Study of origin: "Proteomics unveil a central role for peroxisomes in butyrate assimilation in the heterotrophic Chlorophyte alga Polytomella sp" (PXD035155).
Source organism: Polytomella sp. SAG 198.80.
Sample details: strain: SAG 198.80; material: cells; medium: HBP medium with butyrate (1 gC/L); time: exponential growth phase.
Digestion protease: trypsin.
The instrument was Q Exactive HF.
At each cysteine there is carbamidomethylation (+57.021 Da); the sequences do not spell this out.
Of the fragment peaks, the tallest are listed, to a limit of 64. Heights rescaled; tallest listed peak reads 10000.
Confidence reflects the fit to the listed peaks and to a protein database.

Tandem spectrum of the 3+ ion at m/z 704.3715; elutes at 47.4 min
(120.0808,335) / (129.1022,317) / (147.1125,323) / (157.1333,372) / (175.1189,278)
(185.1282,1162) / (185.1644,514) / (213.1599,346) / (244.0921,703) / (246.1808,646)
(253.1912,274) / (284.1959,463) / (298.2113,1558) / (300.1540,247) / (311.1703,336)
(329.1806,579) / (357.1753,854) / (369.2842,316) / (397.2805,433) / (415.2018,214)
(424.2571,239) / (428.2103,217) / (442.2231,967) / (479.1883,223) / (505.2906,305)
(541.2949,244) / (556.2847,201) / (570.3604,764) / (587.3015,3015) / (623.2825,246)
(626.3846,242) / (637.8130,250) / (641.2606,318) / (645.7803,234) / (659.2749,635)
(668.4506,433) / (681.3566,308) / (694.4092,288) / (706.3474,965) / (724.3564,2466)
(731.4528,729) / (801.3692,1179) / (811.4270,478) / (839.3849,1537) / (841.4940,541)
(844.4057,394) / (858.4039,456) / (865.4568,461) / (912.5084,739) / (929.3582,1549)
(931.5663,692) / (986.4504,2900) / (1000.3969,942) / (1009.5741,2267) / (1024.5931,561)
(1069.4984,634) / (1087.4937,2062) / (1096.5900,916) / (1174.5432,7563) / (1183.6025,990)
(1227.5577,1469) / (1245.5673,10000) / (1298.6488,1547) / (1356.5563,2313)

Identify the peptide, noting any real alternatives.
{"LALVLGGEIASTFDHPEDVK": "99%"}

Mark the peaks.
ion	m/z
Imm-F	120.0808
y1-18	129.1022
y1	147.1125
a2	157.1333
b2	185.1282
internal LV-28	185.1644
internal LV	213.1599
internal GGE	244.0921
y2	246.1808
internal ALV	284.1959
b3	298.2113
internal GEI	300.1540
internal LGGE	357.1753
a4	369.2842
b4	397.2805
internal DHPE	479.1883
y5	587.3015
y11(2+)	623.2825
y6-18	706.3474
y6	724.3564
y15(2+)	801.3692
b16(2+)	811.4270
y7	839.3849
y8	986.4504
b11	1024.5931
y9-18	1069.4984
y9	1087.4937
y10	1174.5432
y11-18	1227.5577
y11	1245.5673

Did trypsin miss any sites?
No missed sites.

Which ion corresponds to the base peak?
m/z 1245.5673 is identified as y11, representing the last 11 residues (ASTFDHPEDVK), charge 1+.

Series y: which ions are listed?
y1, y2, y5, y6, y7, y8, y9, y10, y11 and y15.

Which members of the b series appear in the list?
b2, b3, b4, b11 and b16.